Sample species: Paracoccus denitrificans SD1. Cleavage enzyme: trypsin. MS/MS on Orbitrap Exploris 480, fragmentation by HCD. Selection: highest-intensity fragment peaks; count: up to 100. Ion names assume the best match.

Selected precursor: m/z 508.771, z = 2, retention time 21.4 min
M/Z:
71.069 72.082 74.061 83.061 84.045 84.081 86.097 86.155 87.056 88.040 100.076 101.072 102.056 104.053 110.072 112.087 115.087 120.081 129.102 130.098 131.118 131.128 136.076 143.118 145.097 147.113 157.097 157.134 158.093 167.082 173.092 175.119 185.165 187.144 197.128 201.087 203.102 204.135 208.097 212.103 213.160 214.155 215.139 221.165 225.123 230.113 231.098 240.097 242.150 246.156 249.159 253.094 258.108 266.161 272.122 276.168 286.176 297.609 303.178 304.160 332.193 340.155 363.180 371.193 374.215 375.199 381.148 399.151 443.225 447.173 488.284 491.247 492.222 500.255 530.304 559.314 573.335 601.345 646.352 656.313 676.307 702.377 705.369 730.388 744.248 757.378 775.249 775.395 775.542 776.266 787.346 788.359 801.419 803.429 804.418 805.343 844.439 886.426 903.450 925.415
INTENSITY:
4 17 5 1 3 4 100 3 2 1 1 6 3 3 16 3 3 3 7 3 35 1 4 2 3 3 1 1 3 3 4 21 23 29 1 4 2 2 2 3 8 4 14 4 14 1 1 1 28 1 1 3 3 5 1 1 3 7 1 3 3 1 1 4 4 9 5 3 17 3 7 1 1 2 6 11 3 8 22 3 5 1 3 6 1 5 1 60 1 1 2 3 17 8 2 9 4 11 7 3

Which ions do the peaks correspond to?
y1 +R (175.12) | y2 +E (304.16) | y3 +A (375.20) | y4 +L (488.28) | y5 +A (559.31) | y6 +S (646.35) | y7 +E (775.40) | y8 +Q (903.45) | b2 +LQ (242.15) | b3 +E (371.19) | y1-NH3 (158.09) | y7-H2O (757.38) | y8-NH3 (886.43) | y8-H2O++ (443.23) | b2-NH3 (225.12) | a2 (214.16) | p-NH3++ (500.26) | int. AE-CO (173.09) | int. AE (201.09) | int. QE-CO (230.11) | int. QE-H2O (240.10) | int. QE (258.11) | E-H2O immonium (84.05) | L/I immonium (86.10) | Q immonium (101.07) | E immonium (102.06) | R-NH3 immonium (112.09)

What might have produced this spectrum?
LQESALAER - confident
Likely co-fragmented peptide: TLAEAGVAAGR (2+), giving b2 (215.14) | b3 (286.18) | y3 (303.18) | y4 (374.22) | y6 (530.30) | y7 (601.35) | y8 (730.39) | y9 (801.42)